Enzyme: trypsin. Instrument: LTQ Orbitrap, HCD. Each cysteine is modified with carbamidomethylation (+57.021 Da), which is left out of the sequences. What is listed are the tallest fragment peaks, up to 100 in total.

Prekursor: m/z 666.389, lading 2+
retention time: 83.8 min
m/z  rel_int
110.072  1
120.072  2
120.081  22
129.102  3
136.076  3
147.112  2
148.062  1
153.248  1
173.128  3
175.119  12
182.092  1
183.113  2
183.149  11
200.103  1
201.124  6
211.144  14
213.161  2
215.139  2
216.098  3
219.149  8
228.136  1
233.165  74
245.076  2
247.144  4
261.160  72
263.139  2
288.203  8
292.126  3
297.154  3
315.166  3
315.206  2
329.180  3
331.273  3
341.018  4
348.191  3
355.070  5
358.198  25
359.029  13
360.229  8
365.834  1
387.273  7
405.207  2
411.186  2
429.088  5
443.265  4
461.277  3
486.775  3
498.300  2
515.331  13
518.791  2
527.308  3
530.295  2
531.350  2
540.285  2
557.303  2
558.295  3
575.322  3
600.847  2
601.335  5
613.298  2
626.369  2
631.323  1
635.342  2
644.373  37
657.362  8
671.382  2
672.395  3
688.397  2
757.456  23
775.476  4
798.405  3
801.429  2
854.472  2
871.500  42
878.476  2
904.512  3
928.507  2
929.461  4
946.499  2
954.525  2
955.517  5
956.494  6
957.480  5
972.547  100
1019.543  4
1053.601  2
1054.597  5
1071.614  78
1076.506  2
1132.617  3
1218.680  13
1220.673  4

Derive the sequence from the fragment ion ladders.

Given a precursor m/z of 666.389 and a charge of 2+, the neutral mass equals 1330.763 Da.

y ladder (C-terminus first), start = water + proton (19.018):
y1 175.119: +156.101 = R
y2 288.203: +113.084 = L/I
y3 387.273: +99.070 = V
y4 515.331: +128.058 = Q
y5 644.373: +129.042 = E
y6 757.456: +113.083 = L/I
y7 871.500: +114.044 = N
y8 972.547: +101.047 = T
y9 1071.614: +99.067 = V
y10 1218.680: +147.066 = F
Mass difference, last y ion to MH+: 113.09 = L/I

We read the b series from the N-terminus, starting from a proton (1.007):
b2 261.160: +260.153 = a gap, perhaps F + L/I
b3 360.229: +99.069 = V
b4 461.277: +101.048 = T
b5 575.322: +114.045 = N
b6 688.397: +113.075 = L/I

The match is the peptide IFVTNLEQVIR. Its calculated mass is 1330.761 Da. Caveat: nothing in these steps tells L from I.

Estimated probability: 0.99
Matched peaks:
175.119: y1
288.203: y2
387.273: y3
515.331: y4
644.373: y5
757.456: y6
871.500: y7
972.547: y8
486.775: y8 2+
1071.614: y9
1218.680: y10
261.160: b2
360.229: b3
461.277: b4
575.322: b5
688.397: b6
498.300: y4-NH3
854.472: y7-NH3
955.517: y8-NH3
1053.601: y9-H2O
1054.597: y9-NH3
527.308: y9-H2O 2+
600.847: y10-H2O 2+
601.335: y10-NH3 2+
443.265: b4-H2O
557.303: b5-H2O
558.295: b5-NH3
671.382: b6-NH3
233.165: a2
173.128: VT-CO internal
183.113: VT-H2O internal
201.124: VT internal
213.161: VI internal
216.098: TN internal
219.149: FV-CO internal
228.136: NL internal
247.144: FV internal
297.154: VTN-H2O internal
315.166: VTN internal
329.180: TNL internal
348.191: FVT internal
120.081: Imm-F